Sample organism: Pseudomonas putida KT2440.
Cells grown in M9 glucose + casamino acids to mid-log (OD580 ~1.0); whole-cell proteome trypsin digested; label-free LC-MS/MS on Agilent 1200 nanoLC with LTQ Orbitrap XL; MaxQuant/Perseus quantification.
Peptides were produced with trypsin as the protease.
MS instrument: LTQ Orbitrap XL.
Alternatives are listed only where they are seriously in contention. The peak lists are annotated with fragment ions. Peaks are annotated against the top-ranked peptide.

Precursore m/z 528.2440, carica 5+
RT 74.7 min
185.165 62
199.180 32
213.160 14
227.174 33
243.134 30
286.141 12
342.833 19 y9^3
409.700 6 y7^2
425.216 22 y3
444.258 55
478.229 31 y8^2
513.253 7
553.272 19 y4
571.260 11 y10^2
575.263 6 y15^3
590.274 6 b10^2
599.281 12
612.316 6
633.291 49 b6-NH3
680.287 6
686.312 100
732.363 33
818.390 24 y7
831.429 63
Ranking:
* KATADYYTHQVSMDAHGAHQSYR [fairly high, 90%]
Modified residues: none
Calculated mass: 2636.1826 Da
Precursor mass error: +0.4 ppm
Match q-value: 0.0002
Source protein: Gluconate 2-dehydrogenase flavoprotein subunit (PP_3383, Q88HH5)
Neutral mass: 2636.184 Da